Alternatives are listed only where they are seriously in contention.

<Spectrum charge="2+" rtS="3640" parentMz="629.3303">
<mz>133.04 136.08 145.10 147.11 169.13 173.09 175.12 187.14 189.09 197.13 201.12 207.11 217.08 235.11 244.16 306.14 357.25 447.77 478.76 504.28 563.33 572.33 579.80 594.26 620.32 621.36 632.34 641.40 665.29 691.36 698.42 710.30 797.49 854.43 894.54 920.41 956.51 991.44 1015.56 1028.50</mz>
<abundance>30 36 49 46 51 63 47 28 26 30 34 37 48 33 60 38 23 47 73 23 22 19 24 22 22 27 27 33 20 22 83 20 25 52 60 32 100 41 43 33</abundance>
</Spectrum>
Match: TAEPNLQSLER [0.90]
Modified residues: none | Formula: C52H88N16O20 | Calculated mass: 1256.6361 Da | Mass error: +7.9 ppm | Share of listed intensity explained: 26% | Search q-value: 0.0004 | Precursor neutral mass: 1256.646 Da
Peak annotations:
- 175.12: y1 +R
- 504.28: y4 +SLE
- 632.34: y5 +Q
- 956.51: y8 +PNL
- 478.76: y8++
- 173.09: b2 +TA
- 145.10: a2
- 620.32: precursor-H2O++
Apparently also in the isolation window: LPHGDSPSEAPVGPLGQVK [z=3] - y1 147.11, y6 641.40, y7 698.42, y8 797.49, y9 894.54, b9 920.41, b10 991.44

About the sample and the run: The sample was taken from Cricetulus griseus. Sample details: strain: CHO-K1 (monoclonal antibody producing); material: cells; medium: SFM-II; treatment: 37 °C (no shift). The enzyme used for digestion was trypsin. Fragment spectra were generated by HCD and measured on Orbitrap Eclipse.